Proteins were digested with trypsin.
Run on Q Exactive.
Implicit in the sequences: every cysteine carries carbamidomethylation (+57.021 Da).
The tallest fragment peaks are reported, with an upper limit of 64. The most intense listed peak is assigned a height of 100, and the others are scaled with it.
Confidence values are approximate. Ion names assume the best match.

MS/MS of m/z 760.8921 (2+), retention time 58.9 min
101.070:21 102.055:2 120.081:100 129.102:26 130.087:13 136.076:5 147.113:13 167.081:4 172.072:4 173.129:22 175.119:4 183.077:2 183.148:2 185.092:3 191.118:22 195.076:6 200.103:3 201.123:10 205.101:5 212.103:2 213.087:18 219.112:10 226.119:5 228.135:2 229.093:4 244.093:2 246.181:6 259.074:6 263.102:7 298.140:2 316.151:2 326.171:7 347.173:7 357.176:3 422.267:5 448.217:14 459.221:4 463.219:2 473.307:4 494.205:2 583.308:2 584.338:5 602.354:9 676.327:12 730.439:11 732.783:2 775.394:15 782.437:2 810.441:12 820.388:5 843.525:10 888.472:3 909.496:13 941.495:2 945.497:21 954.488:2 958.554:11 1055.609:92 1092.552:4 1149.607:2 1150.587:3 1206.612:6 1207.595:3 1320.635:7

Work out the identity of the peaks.
| m/z | ion |
|---|---|
| 102.055 | imm(E) |
| 120.081 | imm(F) |
| 173.129 | a2 |
| 175.119 | y1 |
| 201.123 | b2 |
| 229.093 | int NGG |
| 298.140 | b3-NH3 |
| 448.217 | y4 |
| 676.327 | y6 |
| 775.394 | y7 |
| 888.472 | y8 |
| 941.495 | b10-NH3 |
| 945.497 | y9 |
| 958.554 | b10 |
| 1092.552 | y10 |
| 1149.607 | y11 |
| 1206.612 | y12 |
| 1320.635 | y13 |

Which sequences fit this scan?
SINGGFGLVLDGSER [99%]
Looks chimeric with: FAQM[Oxidation]SDTQENKDSIFDIPDIKENLVK, 4+, precursor 761.13. Ions: y1 147.113, b2 219.112, y2 246.181, b3 347.173, y4 473.307, b4 494.205, y5 602.354, y7 843.525, y9 1055.609